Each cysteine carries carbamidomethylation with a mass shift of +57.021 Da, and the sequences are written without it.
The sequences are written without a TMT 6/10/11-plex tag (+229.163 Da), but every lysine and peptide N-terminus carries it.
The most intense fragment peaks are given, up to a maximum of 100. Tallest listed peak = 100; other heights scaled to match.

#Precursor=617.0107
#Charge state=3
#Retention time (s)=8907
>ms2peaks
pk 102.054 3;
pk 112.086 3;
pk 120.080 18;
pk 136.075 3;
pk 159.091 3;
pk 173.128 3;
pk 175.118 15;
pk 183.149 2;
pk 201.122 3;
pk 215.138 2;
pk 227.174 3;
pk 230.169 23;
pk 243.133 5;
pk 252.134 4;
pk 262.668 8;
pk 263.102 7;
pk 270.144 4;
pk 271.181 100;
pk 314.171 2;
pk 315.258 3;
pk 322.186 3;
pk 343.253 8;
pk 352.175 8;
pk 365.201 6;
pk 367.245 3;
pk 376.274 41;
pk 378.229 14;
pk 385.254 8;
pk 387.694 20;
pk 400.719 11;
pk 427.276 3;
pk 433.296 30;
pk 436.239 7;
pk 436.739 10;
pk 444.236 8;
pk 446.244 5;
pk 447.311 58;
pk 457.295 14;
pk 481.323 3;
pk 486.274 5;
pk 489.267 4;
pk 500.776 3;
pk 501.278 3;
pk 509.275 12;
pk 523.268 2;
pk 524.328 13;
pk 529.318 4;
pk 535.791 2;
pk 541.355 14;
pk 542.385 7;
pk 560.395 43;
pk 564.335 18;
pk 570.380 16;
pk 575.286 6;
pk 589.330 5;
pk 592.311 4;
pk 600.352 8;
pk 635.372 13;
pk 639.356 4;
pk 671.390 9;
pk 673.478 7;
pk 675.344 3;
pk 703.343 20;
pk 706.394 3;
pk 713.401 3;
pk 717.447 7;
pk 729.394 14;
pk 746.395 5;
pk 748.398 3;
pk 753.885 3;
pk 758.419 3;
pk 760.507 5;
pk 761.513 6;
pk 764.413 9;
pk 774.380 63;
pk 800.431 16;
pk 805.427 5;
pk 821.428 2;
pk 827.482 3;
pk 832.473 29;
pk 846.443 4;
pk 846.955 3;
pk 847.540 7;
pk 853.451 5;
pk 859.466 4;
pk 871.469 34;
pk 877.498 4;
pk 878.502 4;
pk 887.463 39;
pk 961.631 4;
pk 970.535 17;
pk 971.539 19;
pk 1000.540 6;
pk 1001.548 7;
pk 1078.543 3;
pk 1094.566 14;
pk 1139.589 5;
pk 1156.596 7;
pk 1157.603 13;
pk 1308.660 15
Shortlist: {"LNIFDFDVDPLRR": "99%"}
Mods: only the fixed ones
Elemental formula: C82[13C]4H134N21[15N]O23
Theoretical neutral mass: 1848.0097 Da
Share of listed intensity explained: 32%
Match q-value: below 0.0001
Species: Felis catus
Measured neutral mass: 1848.010 Da
Order not fixed by the main ion series: F6-D7, V8-D9, P10-R12
Fragment assignments: imm(R-NH3) = 112.086; imm(F) = 120.080; y1 = 175.118; whole tag = 230.169; y4-NH3 2+ = 262.668; y4 2+ = 271.181; a1 = 315.258; b1 = 343.253; internal PLR = 367.245; y6 2+ = 378.229; y3-NH3 = 427.276; b2 = 457.295; y8 2+ = 509.275; y4-NH3 = 524.328; y4 = 541.355; a3 = 542.385; b3 = 570.380; y5-NH3 = 639.356; b4 = 717.447; y12 2+ = 753.885; b5 = 832.473; y7-NH3 = 853.451; b7 = 1094.566; b9 = 1308.660
Another precursor seems to contribute: TDEQALLSSILAK, 3+, precursor 616.37. Ions: y1 = 376.274; b2 = 446.244; y2 = 447.311; y3 = 560.395; b3 = 575.286; y4 = 673.478; b4 = 703.343; y5 = 760.507; b5 = 774.380; y6 = 847.540; b6 = 887.463; b7 = 1000.540

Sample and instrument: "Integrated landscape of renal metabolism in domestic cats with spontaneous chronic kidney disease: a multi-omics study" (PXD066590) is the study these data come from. Organism: Felis catus. Conditions of this sample: material: kidney cortex. Proteins were proteolysed with trypsin. Instrument for these spectra: Orbitrap Fusion Lumos.